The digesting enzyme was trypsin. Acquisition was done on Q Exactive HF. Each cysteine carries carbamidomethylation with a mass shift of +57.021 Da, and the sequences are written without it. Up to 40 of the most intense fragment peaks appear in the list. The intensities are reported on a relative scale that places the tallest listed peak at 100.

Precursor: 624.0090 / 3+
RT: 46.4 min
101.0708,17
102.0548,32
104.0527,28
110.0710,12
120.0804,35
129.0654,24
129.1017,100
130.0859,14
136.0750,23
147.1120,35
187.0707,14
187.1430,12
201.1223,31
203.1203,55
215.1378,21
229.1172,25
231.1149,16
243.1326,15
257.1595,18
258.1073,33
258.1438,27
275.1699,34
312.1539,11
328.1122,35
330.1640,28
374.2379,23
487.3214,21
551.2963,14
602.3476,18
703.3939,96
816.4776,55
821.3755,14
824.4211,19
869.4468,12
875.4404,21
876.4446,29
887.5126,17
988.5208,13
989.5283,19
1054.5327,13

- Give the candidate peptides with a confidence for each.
  MVKPGIENNAITDLVQK
Conf.: 0.99
Also possible: -

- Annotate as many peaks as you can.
  m/z 101.0708: imm(Q)
m/z 102.0548: imm(E)
m/z 104.0527: imm(M)
m/z 129.1017: y1-H2O
m/z 130.0859: y1-NH3
m/z 147.1120: y1
m/z 187.1430: int(IT-CO)
m/z 201.1223: int(DL-CO)
m/z 203.1203: a2
m/z 215.1378: int(IT)
m/z 229.1172: int(DL)
m/z 231.1149: b2
m/z 243.1326: int(IE)
m/z 257.1595: y2-H2O
m/z 258.1438: y2-NH3
m/z 275.1699: y2
m/z 312.1539: int(ITD-H2O)
m/z 330.1640: int(ITD)
m/z 374.2379: y3
m/z 487.3214: y4
m/z 602.3476: y5
m/z 703.3939: y6
m/z 816.4776: y7
m/z 869.4468: b8
m/z 887.5126: y8
m/z 1054.5327: b10

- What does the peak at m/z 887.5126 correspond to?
  The peak at m/z 887.5126 comes from y8, that is, the last 8 residues (AITDLVQK), charge 1+.

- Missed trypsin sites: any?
  No missed cleavages.

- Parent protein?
  Proliferation-associated protein 2G4-like (LOC116288113, A0A6P8HDR9, Actinia tenebrosa), residues 197 to 213.